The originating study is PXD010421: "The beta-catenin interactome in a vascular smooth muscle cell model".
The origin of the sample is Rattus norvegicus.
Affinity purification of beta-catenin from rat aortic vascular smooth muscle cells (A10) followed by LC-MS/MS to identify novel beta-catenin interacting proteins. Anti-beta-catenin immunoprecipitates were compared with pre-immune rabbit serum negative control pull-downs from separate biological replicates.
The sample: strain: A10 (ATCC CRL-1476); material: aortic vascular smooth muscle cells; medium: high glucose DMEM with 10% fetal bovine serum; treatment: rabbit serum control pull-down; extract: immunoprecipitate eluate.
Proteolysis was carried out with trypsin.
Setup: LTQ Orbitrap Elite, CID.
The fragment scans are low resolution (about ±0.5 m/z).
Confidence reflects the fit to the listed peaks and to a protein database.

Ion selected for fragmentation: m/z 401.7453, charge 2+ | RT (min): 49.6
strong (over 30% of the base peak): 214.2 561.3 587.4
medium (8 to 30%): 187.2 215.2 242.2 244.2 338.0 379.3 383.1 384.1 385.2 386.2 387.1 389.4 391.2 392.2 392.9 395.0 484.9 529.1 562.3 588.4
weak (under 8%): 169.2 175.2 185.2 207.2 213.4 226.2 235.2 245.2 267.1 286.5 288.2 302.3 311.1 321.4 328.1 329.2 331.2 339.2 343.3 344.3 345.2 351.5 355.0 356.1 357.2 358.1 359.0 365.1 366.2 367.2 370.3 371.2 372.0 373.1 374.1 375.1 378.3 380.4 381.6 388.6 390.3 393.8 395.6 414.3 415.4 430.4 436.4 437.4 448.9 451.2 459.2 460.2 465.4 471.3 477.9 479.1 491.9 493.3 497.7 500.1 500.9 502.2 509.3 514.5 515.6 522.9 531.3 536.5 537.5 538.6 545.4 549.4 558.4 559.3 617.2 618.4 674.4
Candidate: (+57.02)-ALFAVPK, probability 0.85
Elemental formula: C39H63N9O9 | Mass error: +1.5 ppm | Matched intensity: 37% | Bonds covered: 5 of 6 | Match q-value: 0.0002 | Protein: Cleavage and polyadenylation specificity factor subunit 5 (Nudt21, Q4KM65) | Order not fixed by the main ion series: P6-K7
Explained peaks: 244.2 -> y2, 343.3 -> y3, 414.3 -> y4, 561.3 -> y5, 674.4 -> y6, 338.0 -> y6++, 242.2 -> b2, 460.2 -> b4, 559.3 -> b5, 371.2 -> b3-H2O, 214.2 -> a2, 392.9 -> precursor-H2O++, 415.4 -> y4 iso1, 562.3 -> y5 iso1